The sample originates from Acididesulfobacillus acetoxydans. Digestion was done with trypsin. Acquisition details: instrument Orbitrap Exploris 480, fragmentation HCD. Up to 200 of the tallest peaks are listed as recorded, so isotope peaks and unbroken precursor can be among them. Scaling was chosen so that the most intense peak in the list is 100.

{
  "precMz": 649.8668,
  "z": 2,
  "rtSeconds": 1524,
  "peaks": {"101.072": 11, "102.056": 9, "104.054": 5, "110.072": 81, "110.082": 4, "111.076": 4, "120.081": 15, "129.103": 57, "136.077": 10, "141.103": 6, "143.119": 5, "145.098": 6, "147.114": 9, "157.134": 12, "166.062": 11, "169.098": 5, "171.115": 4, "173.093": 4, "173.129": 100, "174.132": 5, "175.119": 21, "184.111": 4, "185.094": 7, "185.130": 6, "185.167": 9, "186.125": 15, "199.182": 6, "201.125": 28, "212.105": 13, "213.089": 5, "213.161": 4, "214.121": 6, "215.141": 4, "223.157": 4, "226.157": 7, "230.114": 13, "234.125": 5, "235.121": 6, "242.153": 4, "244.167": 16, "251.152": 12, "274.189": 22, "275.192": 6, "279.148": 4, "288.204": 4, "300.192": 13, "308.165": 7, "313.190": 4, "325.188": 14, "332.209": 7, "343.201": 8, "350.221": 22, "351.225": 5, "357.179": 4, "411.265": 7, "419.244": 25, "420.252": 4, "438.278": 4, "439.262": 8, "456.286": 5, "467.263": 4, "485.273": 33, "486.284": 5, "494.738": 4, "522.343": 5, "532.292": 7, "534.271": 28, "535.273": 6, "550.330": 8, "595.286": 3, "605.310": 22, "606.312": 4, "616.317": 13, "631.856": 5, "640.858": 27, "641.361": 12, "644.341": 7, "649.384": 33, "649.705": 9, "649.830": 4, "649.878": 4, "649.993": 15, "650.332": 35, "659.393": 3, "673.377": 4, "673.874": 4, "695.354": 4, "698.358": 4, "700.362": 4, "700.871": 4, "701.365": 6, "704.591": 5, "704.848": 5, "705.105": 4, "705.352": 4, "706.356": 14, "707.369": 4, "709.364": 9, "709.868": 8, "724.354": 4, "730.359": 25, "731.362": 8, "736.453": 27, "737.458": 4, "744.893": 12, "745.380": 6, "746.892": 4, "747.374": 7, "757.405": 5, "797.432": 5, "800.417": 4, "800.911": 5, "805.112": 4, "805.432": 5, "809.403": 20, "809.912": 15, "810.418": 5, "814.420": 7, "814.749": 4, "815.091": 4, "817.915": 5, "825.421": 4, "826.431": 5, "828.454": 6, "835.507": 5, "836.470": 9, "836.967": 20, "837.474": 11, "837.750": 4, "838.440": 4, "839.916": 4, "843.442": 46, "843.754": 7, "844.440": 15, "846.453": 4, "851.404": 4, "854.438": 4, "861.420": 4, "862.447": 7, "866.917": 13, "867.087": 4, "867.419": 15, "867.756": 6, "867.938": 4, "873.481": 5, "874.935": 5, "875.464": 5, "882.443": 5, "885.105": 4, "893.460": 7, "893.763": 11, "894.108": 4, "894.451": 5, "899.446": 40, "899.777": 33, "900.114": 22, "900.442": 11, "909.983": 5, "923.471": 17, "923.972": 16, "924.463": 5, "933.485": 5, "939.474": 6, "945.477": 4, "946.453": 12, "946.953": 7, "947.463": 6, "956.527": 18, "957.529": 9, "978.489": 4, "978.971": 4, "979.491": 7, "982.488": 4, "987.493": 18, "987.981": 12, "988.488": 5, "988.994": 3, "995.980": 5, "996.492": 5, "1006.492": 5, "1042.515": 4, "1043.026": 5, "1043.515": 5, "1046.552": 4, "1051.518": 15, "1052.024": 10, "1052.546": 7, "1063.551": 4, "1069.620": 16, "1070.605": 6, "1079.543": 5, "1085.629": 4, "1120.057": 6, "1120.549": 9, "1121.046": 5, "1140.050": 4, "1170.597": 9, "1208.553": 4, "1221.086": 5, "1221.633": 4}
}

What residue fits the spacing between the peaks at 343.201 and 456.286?
The residue matching the gap of 113.085 is leucine or isoleucine (L/I), residue mass 113.084.

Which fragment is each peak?
147.114: y1
244.167: y2
485.273: y5
616.317: y6
730.359: y7
843.442: y8
956.527: y9
1069.620: y10
230.114: b2
343.201: b3
456.286: b4
129.103: y1-H2O
226.157: y2-H2O
313.190: y3-H2O
467.263: y5-H2O
212.105: b2-H2O
213.089: b2-NH3
325.188: b3-H2O
438.278: b4-H2O
439.262: b4-NH3
797.432: b7-NH3
101.072: a1
640.858: precursor-H2O++
104.054: Imm-M
641.361: precursor-H2O++ 13C
731.362: y7 13C
844.440: y8 13C
957.529: y9 13C

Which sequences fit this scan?
QTLIINMPGSPK (secure, 99%)

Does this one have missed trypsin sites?
No missed cleavages.

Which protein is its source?
Molybdenum cofactor synthesis protein (DEACI_0603, A0A8S0WMR7), residues 122 to 133.